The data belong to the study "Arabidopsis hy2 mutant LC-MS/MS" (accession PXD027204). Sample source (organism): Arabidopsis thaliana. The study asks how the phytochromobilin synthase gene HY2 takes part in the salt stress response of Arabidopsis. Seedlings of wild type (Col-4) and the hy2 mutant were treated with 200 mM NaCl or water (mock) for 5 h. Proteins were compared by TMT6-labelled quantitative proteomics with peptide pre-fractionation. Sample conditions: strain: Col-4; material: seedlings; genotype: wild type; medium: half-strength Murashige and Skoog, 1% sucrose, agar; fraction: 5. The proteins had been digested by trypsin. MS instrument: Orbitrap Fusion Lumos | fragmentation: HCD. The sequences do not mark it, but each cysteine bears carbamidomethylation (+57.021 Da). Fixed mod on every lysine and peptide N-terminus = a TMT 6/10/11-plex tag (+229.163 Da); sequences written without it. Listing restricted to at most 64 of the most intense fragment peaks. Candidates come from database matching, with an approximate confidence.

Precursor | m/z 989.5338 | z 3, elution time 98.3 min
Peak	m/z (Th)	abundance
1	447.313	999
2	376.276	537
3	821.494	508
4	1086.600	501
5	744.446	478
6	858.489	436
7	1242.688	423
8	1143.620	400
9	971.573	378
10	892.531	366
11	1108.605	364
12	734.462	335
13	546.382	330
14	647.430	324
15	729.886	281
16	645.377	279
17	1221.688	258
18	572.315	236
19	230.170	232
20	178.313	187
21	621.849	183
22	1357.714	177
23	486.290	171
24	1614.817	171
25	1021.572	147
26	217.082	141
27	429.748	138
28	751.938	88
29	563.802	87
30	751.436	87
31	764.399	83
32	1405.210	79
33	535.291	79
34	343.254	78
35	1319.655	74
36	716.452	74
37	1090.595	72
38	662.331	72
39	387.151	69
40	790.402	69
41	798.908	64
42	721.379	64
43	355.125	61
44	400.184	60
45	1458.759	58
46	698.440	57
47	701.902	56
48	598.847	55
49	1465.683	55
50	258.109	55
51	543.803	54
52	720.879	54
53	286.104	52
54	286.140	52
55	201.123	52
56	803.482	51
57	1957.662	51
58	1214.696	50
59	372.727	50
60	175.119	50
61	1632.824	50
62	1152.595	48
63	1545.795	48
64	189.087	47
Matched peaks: 376.276 is y1 +K | 447.313 is y2 +A | 546.382 is y3 +V | 647.430 is y4 +T | 734.462 is y5 +S | 821.494 is y6 +S | 892.531 is y7 +A | 1021.572 is y8 +E | 1108.605 is y9 +S | 1221.688 is y10 +L | 343.254 is b1 +L | 645.377 is b4 +STN | 744.446 is b5 +V | 858.489 is b6 +N | 971.573 is b7 +L | 1086.600 is b8 +D | 1143.620 is b9 +G | 1242.688 is b10 +V | 1357.714 is b11 +D | 1458.759 is b12 +T | 1545.795 is b13 +S | 1632.824 is b14 +S | 716.452 is y5-H2O | 803.482 is y6-H2O | 1090.595 is y9-H2O | 1614.817 is b14-H2O | 1214.696 is a10 | 189.087 is internal ST | 201.123 is internal SI | 217.082 is internal DT | 286.140 is internal LDG | 387.151 is internal DGVD | 400.184 is internal NLDG | 230.170 is cleaved tag
Sequence: LSTNVNLDGVDTSSILSEASSTVAK - very high
Chemical formula: C120[13C]8H218N30[15N]2O47; Calculated mass: 2965.5861 Da; Explained intensity: 76%; Bonds covered: 22 of 24; Observed mass: 2965.580 Da; Residues the ladder does not order: S2-N4